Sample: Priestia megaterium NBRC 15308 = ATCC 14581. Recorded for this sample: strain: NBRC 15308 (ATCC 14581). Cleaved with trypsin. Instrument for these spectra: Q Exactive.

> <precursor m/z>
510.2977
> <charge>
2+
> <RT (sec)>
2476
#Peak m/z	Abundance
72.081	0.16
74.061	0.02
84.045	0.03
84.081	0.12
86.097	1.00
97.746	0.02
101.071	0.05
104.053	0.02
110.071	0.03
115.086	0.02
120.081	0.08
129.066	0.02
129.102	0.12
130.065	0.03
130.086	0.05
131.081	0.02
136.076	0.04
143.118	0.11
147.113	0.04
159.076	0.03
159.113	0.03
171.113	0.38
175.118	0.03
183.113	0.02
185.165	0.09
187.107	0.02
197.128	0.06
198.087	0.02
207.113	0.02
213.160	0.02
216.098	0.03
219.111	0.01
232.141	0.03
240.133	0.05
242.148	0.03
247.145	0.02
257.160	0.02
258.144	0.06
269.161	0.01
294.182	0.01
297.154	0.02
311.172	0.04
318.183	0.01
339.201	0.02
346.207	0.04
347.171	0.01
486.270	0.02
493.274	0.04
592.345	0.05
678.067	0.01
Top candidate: LGASVVFAQK
How sure: confident, 99%
Lower-ranked matches: n/a
Modified residues: none | Formula: C47H78N12O13 | Calculated mass: 1018.5811 Da | Precursor error: -0.3 ppm | Explained intensity: 83% | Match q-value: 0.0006 | Taxon: Priestia megaterium | Precursor neutral mass: 1018.581 Da
Fragment annotation: 86.097 [L/I immonium]; 171.113 [b2]; 72.081 [V immonium]; 84.081 [K-NH3 immonium]; 129.102 [y1-H2O]; 143.118 [a2]; 120.081 [F immonium]; 258.144 [y2-NH3]; 592.345 [y5]; 101.071 [Q immonium]; 130.086 [y1-NH3]; 147.113 [y1]; 346.207 [y3]; 493.274 [y4]; 311.172 [b4-H2O]; 159.076 [internal AS]; 242.148 [b3]; 84.045 [Q-NH3 immonium]; 216.098 [internal GAS]; 159.113 [internal SV-CO]; 257.160 [y2-H2O]; 247.145 [internal VF]; 131.081 [internal AS-CO]; 129.066 [internal GA]; 198.087 [internal GAS-H2O]; 187.107 [internal SV]; 219.111 [internal FA]; 347.171 [internal FAQ]; 318.183 [internal VFA]